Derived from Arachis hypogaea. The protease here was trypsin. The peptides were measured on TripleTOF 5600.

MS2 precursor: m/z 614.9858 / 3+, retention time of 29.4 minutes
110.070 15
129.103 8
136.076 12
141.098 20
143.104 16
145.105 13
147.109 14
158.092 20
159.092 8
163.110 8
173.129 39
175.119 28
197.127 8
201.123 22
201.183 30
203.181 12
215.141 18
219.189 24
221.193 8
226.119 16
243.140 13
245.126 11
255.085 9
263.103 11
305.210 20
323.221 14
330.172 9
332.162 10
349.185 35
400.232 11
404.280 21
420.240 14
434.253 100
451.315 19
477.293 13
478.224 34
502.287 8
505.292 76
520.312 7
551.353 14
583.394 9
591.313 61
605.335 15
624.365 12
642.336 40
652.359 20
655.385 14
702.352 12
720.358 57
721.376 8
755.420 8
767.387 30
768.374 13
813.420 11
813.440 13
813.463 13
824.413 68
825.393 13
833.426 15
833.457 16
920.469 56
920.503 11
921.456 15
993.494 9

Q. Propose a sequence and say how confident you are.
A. (+304.21)-EAFDGVSLELESSR (99%)

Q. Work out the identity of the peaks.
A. 175.119 (y1), 349.185 (y3), 478.224 (y4), 591.313 (y5), 720.358 (y6), 833.426 (y7), 920.469 (y8), 434.253 (b1), 505.292 (b2), 652.359 (b3), 767.387 (b4), 824.413 (b5), 158.092 (y1-NH3), 245.126 (y2-NH3), 332.162 (y3-NH3), 702.352 (y6-H2O), 477.293 (a2), 624.365 (a3), 173.129 (int(SL-CO)), 201.123 (int(SL)), 263.103 (int(FD)), 305.210 (cleaved tag)

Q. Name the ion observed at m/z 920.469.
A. m/z 920.469 is assigned as y8, that is, the last 8 residues (SLELESSR), charge 1+.